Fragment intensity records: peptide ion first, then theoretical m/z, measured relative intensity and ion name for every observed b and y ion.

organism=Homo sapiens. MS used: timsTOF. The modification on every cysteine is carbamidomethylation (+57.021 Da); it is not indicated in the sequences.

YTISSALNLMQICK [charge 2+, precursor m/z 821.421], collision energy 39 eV
265.118 [9551] <b2>
307.143 [5225] <y2>
378.202 [5098] <b3>
420.228 [10000] <y3>
465.234 [2839] <b4>
548.286 [5806] <y4>
552.266 [5615] <b5>
623.304 [5483] <b6>
679.327 [4324] <y5>
792.411 [3420] <y6>
906.454 [4128] <y7>
963.515 [4709] <b9>
1019.538 [2903] <y8>
1090.575 [2129] <y9>
1094.555 [2581] <b10>
1177.607 [3872] <y10>
1264.639 [2839] <y11>
1377.723 [3096] <y12>
1495.728 [1807] <b13>

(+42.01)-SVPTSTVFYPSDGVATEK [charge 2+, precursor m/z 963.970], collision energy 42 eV
514.251 [4814] <b5>
604.330 [5649] <y6>
903.442 [7964] <y9>
1066.505 [7686] <y10>
1213.573 [3057] <y11>
1312.642 [10000] <y12>

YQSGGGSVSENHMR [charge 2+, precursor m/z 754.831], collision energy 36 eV
292.129 [6079] <b2>
306.159 [5454] <y2>
379.161 [4602] <b3>
436.183 [5229] <b4>
443.218 [4602] <y3>
493.204 [6704] <b5>
550.226 [3069] <b6>
557.261 [3408] <y4>
637.258 [2500] <b7>
686.304 [7388] <y5>
736.326 [2216] <b8>
773.336 [10000] <y6>
872.404 [3240] <y7>
952.401 [7612] <b10>
959.436 [5112] <y8>
1016.458 [2727] <y9>
1073.479 [3750] <y10>
1130.501 [6191] <y11>
1203.503 [2386] <b12>
1217.533 [3806] <y12>
1334.543 [4885] <b13>
1345.591 [2102] <y13>

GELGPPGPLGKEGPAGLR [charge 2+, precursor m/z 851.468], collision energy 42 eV
300.155 [2422] <b3>
357.177 [10000] <b4>
454.230 [2795] <b5>
705.357 [1615] <b8>
818.441 [5713] <b9>
1248.706 [6646] <y13>
1345.759 [2732] <y14>
1515.864 [4409] <y16>

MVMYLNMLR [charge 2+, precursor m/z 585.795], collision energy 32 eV
231.116 [5752] <b2>
288.203 [2225] <y2>
362.157 [2947] <b3>
419.243 [2428] <y3>
525.220 [1445] <b4>
533.286 [2341] <y4>
646.370 [6533] <y5>
809.434 [2773] <y6>
940.474 [10000] <y7>
1039.543 [2341] <y8>

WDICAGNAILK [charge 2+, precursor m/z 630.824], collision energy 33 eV
302.114 [3467] <b2>
373.281 [1666] <y3>
415.198 [8735] <b3>
444.318 [2932] <y4>
558.361 [5000] <y5>
575.228 [4800] <b4>
615.382 [4399] <y6>
686.420 [6265] <y7>
817.330 [6401] <b7>
846.450 [10000] <y8>
959.534 [8198] <y9>
1001.451 [3999] <b9>
1074.561 [4333] <y10>
1114.535 [4534] <b10>